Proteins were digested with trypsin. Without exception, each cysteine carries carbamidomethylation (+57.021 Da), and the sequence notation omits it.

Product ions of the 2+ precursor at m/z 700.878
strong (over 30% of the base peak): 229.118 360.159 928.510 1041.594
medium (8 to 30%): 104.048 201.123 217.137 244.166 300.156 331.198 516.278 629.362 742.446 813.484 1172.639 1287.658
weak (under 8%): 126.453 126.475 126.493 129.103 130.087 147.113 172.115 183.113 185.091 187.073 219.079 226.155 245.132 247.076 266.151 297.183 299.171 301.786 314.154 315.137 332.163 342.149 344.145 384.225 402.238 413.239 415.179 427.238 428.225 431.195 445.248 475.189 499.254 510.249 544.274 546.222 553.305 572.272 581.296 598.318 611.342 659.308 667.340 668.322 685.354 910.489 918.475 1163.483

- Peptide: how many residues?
  The peptide has 13 residues.

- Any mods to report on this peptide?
  No.

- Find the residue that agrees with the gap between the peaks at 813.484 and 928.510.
  Gap of 115.026 observed, consistent with residue mass 115.027 for aspartate (D).

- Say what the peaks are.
  y1-H2O+ = 129.103, y1-NH3+ = 130.087, y1+ = 147.113, internal SP = 185.091, internal DA = 187.073, a2+ = 201.123, internal MI-CO = 217.137, internal DM-CO = 219.079, y2-H2O+ = 226.155, b2+ = 229.118, y2+ = 244.166, internal MI = 245.132, internal DM = 247.076, internal LNA = 299.171, internal IDA = 300.156, y3+ = 331.198, a3+ = 332.163, b3-H2O+ = 342.149, b3+ = 360.159, y4-H2O+ = 384.225, y4+ = 402.238, internal IDAL = 413.239, internal MIDA = 431.195, internal DMID = 475.189, y5-NH3+ = 499.254, y5+ = 516.278, y6+ = 629.362, b6+ = 659.308, y7+ = 742.446, y8+ = 813.484, y9+ = 928.510, y10+ = 1041.594, y11+ = 1172.639, y12+ = 1287.658

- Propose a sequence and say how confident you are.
  LDMIDALLNASPK
Chance of being right: 0.99
Competing matches: none found

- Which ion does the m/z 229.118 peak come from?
  Identity of m/z 229.118: b2+ - the first 2 residues (LD), charge 1+.

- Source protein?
  Ankyrin repeat protein nuc-2 (SMACR_06722, A0A8S8ZSB0), residues 348 to 360.

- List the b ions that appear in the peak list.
  b2, b3 and b6.